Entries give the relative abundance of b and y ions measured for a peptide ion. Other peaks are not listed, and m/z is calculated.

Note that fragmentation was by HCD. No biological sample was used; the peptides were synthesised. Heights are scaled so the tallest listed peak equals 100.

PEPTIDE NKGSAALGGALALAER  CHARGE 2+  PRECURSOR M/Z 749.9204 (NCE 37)
175.119 29 y1
243.145 18 b2
300.167 12 b3
304.162 4 y2
375.199 6 y3
387.199 8 b4
458.236 4 b5
488.283 7 y4
529.273 5 b6
559.320 9 y5
642.357 4 b7
672.404 8 y6
692.899 7 y15^2+
743.441 9 y7
756.400 3 b9
800.462 17 y8
857.484 95 y9
970.568 59 y10
1041.605 46 y11
1112.642 32 y12
1199.674 37 y13
1256.696 100 y14

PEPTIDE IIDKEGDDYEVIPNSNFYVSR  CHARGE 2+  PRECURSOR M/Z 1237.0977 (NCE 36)
175.119 7 y1
227.175 5 b2
262.151 6 y2
342.202 5 b3
361.219 4 y3
470.297 3 b4
524.283 6 y4
599.340 12 b5
656.361 2 b6
671.351 4 y5
771.388 4 b7
785.394 3 y6
794.394 2 y13^2+
872.426 7 y7
886.415 3 b8
909.421 1 y15^2+
986.469 4 y8
1049.479 4 b9
1066.500 10 y18^2+
1083.522 100 y9
1178.521 3 b10
1180.556 1 y20^2+
1196.606 21 y10
1277.590 4 b11
1295.674 12 y11
1390.674 1 b12
1424.717 7 y12
1587.780 9 y13
1702.807 5 y14
1817.834 1 y15
1874.856 5 y16

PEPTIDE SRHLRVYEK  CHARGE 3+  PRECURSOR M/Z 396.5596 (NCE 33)
147.113 49 y1
244.140 18 b2
325.696 91 b5^2+
381.199 22 b3
456.762 68 b7^2+
472.769 28 y7^2+
521.283 100 b8^2+

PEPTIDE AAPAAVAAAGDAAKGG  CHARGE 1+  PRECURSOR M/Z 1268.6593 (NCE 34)
240.134 62 b3
261.156 28 y3
311.171 37 b4
332.193 11 y4
382.208 67 b5
403.230 13 y5
481.277 100 b6
552.314 92 b7
575.278 18 y7
623.351 51 b8
646.315 33 y8
694.388 15 b9
717.353 27 y9
788.390 27 y10
866.437 18 b11
887.458 15 y11
937.474 8 b12
958.495 9 y12
1126.585 39 y14
1193.627 11 b15

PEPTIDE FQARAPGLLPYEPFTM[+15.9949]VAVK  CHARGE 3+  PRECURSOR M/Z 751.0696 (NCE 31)
147.113 8 y1
246.181 4 y2
276.134 4 b2
317.218 5 y3
364.696 1 b7^2+
406.223 2 y7^2+
416.287 4 y4
421.238 8 b8^2+
454.749 26 y8^2+
477.780 9 b9^2+
503.272 5 b4
519.270 2 y9^2+
526.306 9 b10^2+
563.322 3 y5
574.310 4 b5
607.838 1 b11^2+
649.328 29 y11^2+
664.370 8 y6
672.359 2 b12^2+
705.871 3 y12^2+
728.384 10 b7
811.438 7 y7
841.468 57 b8
908.491 65 y8
954.552 100 b9
1037.534 13 y9
1200.597 7 y10
1214.668 3 b11
1297.650 17 y11
1343.711 8 b12

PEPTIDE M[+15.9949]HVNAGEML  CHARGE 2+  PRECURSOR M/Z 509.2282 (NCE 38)
132.102 100 y1
263.142 19 y2
285.102 24 b2
384.170 28 b3
498.213 15 b4
569.250 12 b5
626.271 11 b6
755.314 17 b7